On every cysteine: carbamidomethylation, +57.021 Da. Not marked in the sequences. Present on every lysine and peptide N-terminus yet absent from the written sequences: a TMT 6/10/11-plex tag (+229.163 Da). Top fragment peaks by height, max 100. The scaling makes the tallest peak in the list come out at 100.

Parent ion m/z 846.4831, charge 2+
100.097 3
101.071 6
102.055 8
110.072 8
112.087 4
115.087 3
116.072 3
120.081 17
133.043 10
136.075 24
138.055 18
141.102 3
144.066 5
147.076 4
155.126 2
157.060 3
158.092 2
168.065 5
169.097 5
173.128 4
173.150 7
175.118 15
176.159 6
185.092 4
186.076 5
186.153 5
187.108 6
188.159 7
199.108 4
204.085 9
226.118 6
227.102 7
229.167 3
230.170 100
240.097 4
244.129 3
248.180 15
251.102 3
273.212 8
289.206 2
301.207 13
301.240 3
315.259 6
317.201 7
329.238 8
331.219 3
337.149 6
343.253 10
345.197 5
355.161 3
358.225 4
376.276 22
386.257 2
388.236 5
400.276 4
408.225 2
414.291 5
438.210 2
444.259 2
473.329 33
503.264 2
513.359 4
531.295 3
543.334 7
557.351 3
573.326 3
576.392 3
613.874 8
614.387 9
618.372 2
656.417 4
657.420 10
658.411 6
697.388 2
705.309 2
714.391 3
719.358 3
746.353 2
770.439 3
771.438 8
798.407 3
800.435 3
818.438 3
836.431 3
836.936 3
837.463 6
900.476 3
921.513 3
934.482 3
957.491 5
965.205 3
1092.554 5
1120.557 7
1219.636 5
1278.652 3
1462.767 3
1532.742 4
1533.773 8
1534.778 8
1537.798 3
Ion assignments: y1+ +K (376.276), y2+ +P (473.329), y6+ (921.513), y9+ +ELD (1278.652), b1+ +A (301.207), b2+ +L (414.291), b3+ +E (543.334), b4+ +L (656.417), b5+ +D (771.438), b6+ +E (900.476), b7+ +G (957.491), b8+ +Y (1120.557), b9+ +V (1219.636), y5-NH3++ (388.236), a1+ (273.212), precursor-H2O++ (837.463), imm. E (102.055), imm. Y (136.075), whole tag (230.170)
Hits: {"ALELDEGYVPK": "high, 99%"}
Modified residues: only the fixed ones | Molecular formula: C72[13C]8H128N14[15N]2O23 | Error: -1.8 ppm | Intensity explained: 40% | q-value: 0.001 | Protein match: Albumin (ALB, P35747) | Position in protein: 513-523 | Species: Equus caballus | Observed mass: 1690.952 Da | Peptide ends: one end was not made by the enzyme | Stretches of unproven order: none

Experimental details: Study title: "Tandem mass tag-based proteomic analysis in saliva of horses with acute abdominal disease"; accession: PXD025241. The biological material was derived from Equus caballus. Sample details: material: saliva; mixed conditions: acute abdominal disease and healthy horses with pooled internal standard. Cleaved with trypsin. The spectra were recorded on Q Exactive Plus.